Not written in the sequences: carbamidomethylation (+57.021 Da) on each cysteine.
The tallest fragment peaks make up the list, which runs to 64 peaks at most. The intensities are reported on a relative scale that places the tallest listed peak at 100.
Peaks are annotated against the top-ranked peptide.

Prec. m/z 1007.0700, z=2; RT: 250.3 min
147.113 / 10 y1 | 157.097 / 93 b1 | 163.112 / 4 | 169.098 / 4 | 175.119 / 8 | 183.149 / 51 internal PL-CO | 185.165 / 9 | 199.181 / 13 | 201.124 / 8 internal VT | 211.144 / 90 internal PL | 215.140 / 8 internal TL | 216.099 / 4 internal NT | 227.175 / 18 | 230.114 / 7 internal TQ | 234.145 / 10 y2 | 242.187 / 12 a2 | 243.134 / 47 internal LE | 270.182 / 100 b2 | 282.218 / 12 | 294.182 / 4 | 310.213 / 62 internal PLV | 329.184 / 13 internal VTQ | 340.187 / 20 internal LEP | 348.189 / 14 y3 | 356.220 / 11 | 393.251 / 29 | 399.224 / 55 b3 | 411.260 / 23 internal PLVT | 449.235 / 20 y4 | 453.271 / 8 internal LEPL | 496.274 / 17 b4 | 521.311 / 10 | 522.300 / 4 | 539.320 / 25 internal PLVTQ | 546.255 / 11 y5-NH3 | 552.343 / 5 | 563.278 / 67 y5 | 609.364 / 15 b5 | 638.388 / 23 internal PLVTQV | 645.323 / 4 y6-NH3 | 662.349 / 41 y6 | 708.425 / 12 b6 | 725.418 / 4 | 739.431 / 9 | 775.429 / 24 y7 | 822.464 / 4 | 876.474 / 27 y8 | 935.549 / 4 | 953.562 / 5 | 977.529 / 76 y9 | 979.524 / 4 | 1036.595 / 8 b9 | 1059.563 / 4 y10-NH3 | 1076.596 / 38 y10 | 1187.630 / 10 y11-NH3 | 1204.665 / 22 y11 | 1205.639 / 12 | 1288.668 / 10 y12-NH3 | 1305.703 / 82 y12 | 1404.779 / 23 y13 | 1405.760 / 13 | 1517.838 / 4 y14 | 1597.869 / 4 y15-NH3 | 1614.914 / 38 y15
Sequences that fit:
  [+43.0058]-LLEPLVTQVTTLVNTNSK | secure, 99%
Chemical formula: C88H153N23O30 | Calculated mass: 2012.1154 Da | Precursor mass error: +5.0 ppm | Matched intensity: 87% | Cleavages seen: 17 of 17 | Source protein: Catenin alpha-1 (CTNNA1, P35221) | Taxon: Homo sapiens | Residues whose order the peaks leave open: none

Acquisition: The sample was taken from Homo sapiens. Sample conditions: material: cell line; strain: OVCAR3. Proteins were subjected to digestion with trypsin. MS2 fragmentation method: HCD.